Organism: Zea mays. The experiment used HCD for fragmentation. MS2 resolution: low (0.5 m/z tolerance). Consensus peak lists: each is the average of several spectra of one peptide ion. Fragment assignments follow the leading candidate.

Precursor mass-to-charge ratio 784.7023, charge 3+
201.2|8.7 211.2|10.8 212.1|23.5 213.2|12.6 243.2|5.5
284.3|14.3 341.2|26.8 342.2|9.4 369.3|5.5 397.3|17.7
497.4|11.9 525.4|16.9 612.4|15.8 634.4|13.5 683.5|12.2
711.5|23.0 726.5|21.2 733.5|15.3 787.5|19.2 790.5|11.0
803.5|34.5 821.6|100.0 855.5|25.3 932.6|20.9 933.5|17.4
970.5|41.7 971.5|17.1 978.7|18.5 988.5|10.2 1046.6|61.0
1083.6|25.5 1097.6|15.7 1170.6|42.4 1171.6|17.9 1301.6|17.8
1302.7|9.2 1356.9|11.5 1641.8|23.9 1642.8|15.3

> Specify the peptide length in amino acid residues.
21 amino acid residues.

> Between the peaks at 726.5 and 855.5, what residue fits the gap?
The difference is 129.0, which corresponds to glutamate (E), residue mass 129.0.

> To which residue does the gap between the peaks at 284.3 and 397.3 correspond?
It works out to 113.0, which fits leucine or isoleucine (L/I) (residue mass 113.1).

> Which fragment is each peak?
726.5 is y_6, 855.5 is y_7 +E, 970.5 is y_8 +D, 1083.6 is y_9 +L, 1170.6 is y_10 +S, 1301.6 is y_11 +M, 1641.8 is y_14 +PNE, 821.6 is y_14++, 978.7 is y_18++, 284.3 is b_2 +WP, 397.3 is b_3 +L, 612.4 is b_6 +TGG, 711.5 is b_7 +V, 790.5 is b_8-H2O, 369.3 is a_3, 971.5 is y_8 isotope, 1171.6 is y_10 isotope, 1302.7 is y_11 isotope, 1642.8 is y_14 isotope

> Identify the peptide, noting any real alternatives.
WPLTGGVPNEMSLDEDHAVER - confident

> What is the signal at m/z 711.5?
mz=711.5; ion=b_7; description=the first 7 residues (WPLTGGV), charge 1+

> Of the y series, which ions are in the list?
y6, y7, y8, y9, y10, y11, y14 and y18.

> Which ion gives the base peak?
m/z 821.6 is due to y_14++, that is, the last 14 residues (PNEMSLDEDHAVER), charge 2+.

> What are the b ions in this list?
b2, b3, b6 and b7.